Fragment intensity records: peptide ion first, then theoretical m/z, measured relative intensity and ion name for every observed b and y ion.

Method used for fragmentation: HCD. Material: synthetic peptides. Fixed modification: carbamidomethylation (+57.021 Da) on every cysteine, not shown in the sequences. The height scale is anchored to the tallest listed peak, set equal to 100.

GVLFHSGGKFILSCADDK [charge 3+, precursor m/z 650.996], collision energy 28
peak(147.113, 48.34) y1; peak(157.097, 21.03) b2; peak(262.140, 52.49) y2; peak(270.181, 37.23) b3; peak(377.167, 6.17) y3; peak(461.221, 4.49) y8²⁺; peak(515.777, 34.30) b10²⁺; peak(554.309, 17.14) b5;
peak(572.319, 38.21) b11²⁺; peak(608.234, 18.02) y5; peak(628.861, 14.09) b12²⁺; peak(655.824, 8.00) y12²⁺; peak(695.266, 84.62) y6; peak(699.340, 33.94) y13²⁺; peak(755.383, 6.60) b8; peak(767.870, 54.39) y14²⁺;
peak(808.351, 100.00) y7; peak(841.404, 47.14) y15²⁺; peak(845.424, 33.69) b16²⁺; peak(883.478, 34.91) b9; peak(897.946, 43.99) y16²⁺; peak(921.435, 31.42) y8; peak(1030.547, 8.11) b10; peak(1068.503, 16.55) y9

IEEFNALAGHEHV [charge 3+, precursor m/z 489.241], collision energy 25
peak(118.086, 4.10) y1; peak(243.134, 73.44) b2; peak(255.145, 8.15) y2; peak(261.127, 1.95) y4²⁺; peak(289.638, 3.89) y5²⁺; peak(325.156, 8.56) y6²⁺; peak(372.177, 7.90) b3; peak(381.698, 6.82) y7²⁺;
peak(384.188, 6.21) y3; peak(417.217, 5.62) y8²⁺; peak(474.238, 16.85) y9²⁺; peak(519.245, 1.51) b4; peak(521.247, 6.76) y4; peak(547.773, 34.18) y10²⁺; peak(578.268, 35.64) y5; peak(606.288, 0.35) b11²⁺;
peak(612.294, 100.00) y11²⁺; peak(633.288, 5.14) b5; peak(649.305, 60.69) y6; peak(676.815, 79.88) y12²⁺; peak(704.325, 13.15) b6; peak(762.389, 20.09) y7; peak(817.409, 0.97) b7; peak(833.426, 9.01) y8;
peak(947.469, 8.54) y9; peak(1094.538, 2.65) y10

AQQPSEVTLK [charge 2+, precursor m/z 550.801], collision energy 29
peak(147.113, 3.30) y1; peak(200.103, 48.41) b2; peak(260.197, 2.40) y2; peak(328.162, 14.75) b3; peak(338.697, 0.96) y6²⁺; peak(361.245, 9.13) y3; peak(387.224, 4.79) y7²⁺; peak(451.253, 1.39) y8²⁺;
peak(460.313, 5.76) y4; peak(515.282, 1.30) y9²⁺; peak(589.356, 2.00) y5; peak(676.388, 6.03) y6; peak(773.440, 100.00) y7; peak(901.499, 22.95) y8

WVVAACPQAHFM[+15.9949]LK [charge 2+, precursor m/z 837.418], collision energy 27
peak(147.113, 13.09) y1; peak(260.197, 8.51) y2; peak(286.155, 96.92) b2; peak(385.223, 38.23) b3; peak(407.232, 4.80) y3; peak(456.261, 19.06) b4; peak(494.258, 4.97) y8²⁺; peak(527.298, 16.48) b5;
peak(554.301, 13.71) y4; peak(574.273, 17.55) y9²⁺; peak(609.792, 10.28) y10²⁺; peak(645.310, 27.47) y11²⁺; peak(687.328, 12.50) b6; peak(691.360, 20.00) y5; peak(694.844, 75.78) y12²⁺; peak(744.379, 13.61) y13²⁺;
peak(762.397, 9.30) y6; peak(987.508, 100.00) y8; peak(1147.539, 56.98) y9; peak(1218.576, 55.42) y10; peak(1267.604, 2.93) b11; peak(1289.613, 56.84) y11; peak(1388.681, 49.90) y12

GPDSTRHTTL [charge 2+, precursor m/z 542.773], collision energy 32
peak(132.102, 5.49) y1; peak(155.081, 33.08) b2; peak(233.150, 36.50) y2; peak(270.108, 39.79) b3; peak(357.140, 6.16) b4; peak(376.178, 31.45) b7²⁺; peak(408.222, 18.84) y7²⁺; peak(426.702, 74.37) b8²⁺;
peak(471.256, 9.73) y4; peak(477.225, 62.94) b9²⁺; peak(514.262, 34.57) y9²⁺; peak(614.289, 34.13) b6; peak(627.357, 15.37) y5; peak(728.405, 21.61) y6; peak(751.348, 51.51) b7; peak(815.437, 71.04) y7;
peak(852.396, 17.15) b8; peak(930.464, 100.00) y8

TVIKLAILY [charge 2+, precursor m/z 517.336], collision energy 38
peak(182.081, 100.00) y1; peak(201.123, 45.43) b2; peak(295.165, 38.62) y2; peak(313.715, 1.09) b6²⁺; peak(314.207, 10.66) b3; peak(442.302, 5.80) b4; peak(555.386, 24.27) b5; peak(626.424, 69.14) b6;
peak(720.465, 5.42) y6; peak(739.508, 38.55) b7; peak(833.549, 9.52) y7; peak(852.592, 2.59) b8

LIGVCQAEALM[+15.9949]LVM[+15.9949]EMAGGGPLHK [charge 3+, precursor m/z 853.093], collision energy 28
peak(147.113, 9.33) y1; peak(227.175, 61.52) b2; peak(284.172, 6.29) y2; peak(284.197, 36.69) b3; peak(383.265, 15.31) b4; peak(494.309, 5.90) y4; peak(543.296, 7.59) b5; peak(551.330, 4.54) y5;
peak(572.268, 11.69) y11²⁺; peak(608.352, 7.56) y6; peak(621.802, 6.36) y12²⁺; peak(665.373, 35.16) y7; peak(678.344, 7.29) y13²⁺; peak(736.410, 22.55) y8; peak(742.392, 9.98) b7; peak(808.404, 7.15) y15²⁺;
peak(843.922, 13.76) y16²⁺; peak(867.451, 12.10) y9; peak(908.444, 15.58) y17²⁺; peak(942.471, 8.40) b9; peak(943.962, 26.93) y18²⁺; peak(996.493, 20.78) y10; peak(1007.992, 29.57) y19²⁺; peak(1055.555, 6.12) b10;
peak(1088.007, 60.64) y20²⁺; peak(1137.541, 7.18) y21²⁺; peak(1143.529, 26.49) y11; peak(1166.052, 100.00) y22²⁺; peak(1202.591, 11.55) b11; peak(1242.597, 10.96) y12; peak(1355.681, 6.16) y13

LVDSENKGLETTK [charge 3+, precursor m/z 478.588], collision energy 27
peak(147.113, 3.87) y1; peak(213.160, 11.65) b2; peak(248.160, 2.20) y2; peak(328.187, 1.72) b3; peak(349.208, 3.50) y3; peak(388.729, 0.43) y7²⁺; peak(445.751, 3.73) y8²⁺; peak(478.251, 21.15) y4;
peak(478.756, 23.74) b9²⁺; peak(510.272, 1.73) y9²⁺; peak(553.788, 13.85) y10²⁺; peak(591.335, 0.96) y5; peak(611.302, 100.00) y11²⁺; peak(648.356, 6.40) y6; peak(660.836, 33.01) y12²⁺; peak(776.451, 1.35) y7;
peak(843.421, 0.56) b8; peak(890.494, 1.27) y8; peak(1019.537, 0.47) y9

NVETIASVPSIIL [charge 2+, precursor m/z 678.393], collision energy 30
peak(132.102, 79.30) y1; peak(214.119, 61.47) b2; peak(245.186, 100.00) y2; peak(343.161, 33.23) b3; peak(444.209, 26.22) b4; peak(542.355, 71.34) y5; peak(557.293, 16.27) b5; peak(628.330, 32.20) b6;
peak(814.430, 33.84) b8